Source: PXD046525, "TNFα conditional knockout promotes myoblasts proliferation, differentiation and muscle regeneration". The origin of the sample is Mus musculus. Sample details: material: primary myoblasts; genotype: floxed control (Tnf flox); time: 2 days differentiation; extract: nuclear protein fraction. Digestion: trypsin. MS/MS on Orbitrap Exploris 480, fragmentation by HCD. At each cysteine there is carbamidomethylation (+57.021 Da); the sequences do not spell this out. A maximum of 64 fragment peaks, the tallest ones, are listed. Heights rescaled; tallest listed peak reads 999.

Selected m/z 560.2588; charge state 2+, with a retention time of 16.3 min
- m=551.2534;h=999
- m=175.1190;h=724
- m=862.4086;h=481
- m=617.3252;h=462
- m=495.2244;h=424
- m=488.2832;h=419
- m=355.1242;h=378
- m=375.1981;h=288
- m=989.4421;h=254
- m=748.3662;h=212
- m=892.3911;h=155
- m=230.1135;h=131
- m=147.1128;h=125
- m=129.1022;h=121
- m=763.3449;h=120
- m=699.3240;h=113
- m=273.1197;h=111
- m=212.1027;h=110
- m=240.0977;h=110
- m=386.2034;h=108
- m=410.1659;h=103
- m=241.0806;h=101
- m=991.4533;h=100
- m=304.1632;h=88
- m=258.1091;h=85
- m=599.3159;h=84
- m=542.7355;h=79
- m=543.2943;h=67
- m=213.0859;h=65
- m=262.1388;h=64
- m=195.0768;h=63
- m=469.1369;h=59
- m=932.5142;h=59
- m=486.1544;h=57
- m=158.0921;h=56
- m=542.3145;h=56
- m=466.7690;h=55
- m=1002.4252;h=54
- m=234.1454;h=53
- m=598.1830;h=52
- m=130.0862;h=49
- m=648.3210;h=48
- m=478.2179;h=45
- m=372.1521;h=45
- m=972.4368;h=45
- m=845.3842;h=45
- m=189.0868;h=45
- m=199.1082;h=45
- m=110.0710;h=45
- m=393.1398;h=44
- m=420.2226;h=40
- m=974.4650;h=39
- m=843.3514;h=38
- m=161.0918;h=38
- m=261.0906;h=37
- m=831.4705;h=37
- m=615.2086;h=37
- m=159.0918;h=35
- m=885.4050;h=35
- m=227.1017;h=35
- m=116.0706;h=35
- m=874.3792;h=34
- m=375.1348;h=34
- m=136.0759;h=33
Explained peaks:
mz,ion
175.1190,y1
304.1632,y2
375.1981,y3
488.2832,y4
617.3252,y5
748.3662,y6
862.4086,y7
991.4533,y8
258.1091,b2
372.1521,b3
158.0921,y1-NH3
599.3159,y5-H2O
845.3842,y7-NH3
240.0977,b2-H2O
241.0806,b2-NH3
355.1242,b3-NH3
615.2086,b5-NH3
230.1135,a2
551.2534,precursor-H2O(2+)
261.0906,int ME
375.1348,int ENM
Putative peptide: QENMELAER (confidence 0.99)
Mods: none | Explained intensity: 60% | Bonds covered: 8 of 8 | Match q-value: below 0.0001 | From protein: Alpha-taxilin (Txlna, Q6PAM1) | Organism: Mus musculus | Order not fixed by the main ion series: none
Probable co-eluting peptide: MPEDGLSEDK (2+), giving y1 147.1128, y2 262.1388, y4 478.2179, y6 648.3210, y7 763.3449, y8 892.3911, y9 989.4421